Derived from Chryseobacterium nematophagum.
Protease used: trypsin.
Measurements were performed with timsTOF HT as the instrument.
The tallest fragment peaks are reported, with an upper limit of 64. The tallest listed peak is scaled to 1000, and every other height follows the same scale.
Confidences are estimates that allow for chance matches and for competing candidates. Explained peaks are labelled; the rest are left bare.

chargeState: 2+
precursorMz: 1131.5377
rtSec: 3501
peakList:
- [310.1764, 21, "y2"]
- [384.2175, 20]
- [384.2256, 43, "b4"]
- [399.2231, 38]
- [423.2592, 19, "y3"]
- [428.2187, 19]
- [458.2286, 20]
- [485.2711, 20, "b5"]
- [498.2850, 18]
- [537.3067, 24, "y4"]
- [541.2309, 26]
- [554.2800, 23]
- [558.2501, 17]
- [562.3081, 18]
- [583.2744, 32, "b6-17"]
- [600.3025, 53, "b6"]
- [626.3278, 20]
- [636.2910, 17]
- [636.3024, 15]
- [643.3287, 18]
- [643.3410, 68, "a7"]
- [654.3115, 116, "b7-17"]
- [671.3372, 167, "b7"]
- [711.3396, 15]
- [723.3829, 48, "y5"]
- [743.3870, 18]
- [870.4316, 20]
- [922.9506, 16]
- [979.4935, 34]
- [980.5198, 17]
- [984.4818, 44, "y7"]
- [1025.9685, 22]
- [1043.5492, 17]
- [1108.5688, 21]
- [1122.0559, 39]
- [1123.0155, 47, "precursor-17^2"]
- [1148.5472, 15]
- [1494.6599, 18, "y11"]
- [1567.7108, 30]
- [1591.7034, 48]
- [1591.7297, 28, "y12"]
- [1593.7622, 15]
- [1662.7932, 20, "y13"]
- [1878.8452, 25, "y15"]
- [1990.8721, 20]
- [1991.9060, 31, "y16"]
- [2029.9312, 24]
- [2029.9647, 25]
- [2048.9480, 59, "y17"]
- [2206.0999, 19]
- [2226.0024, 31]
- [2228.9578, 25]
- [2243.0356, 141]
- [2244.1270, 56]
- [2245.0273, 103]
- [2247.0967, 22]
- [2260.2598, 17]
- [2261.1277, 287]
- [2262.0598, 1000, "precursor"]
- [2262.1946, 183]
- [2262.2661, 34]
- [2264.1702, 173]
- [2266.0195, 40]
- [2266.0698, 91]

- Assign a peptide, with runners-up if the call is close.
    NVGITDAPMTDYNFWNIYK	99%

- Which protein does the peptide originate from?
  Damage-inducible protein DinB (D1632_17000, A0A3M7L729), residues 146 to 164; the same sequence is also encoded elsewhere (other genes: 2).

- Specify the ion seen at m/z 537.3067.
  Peak at m/z 537.3067, assigned y4: the last 4 residues (NIYK), charge 1+.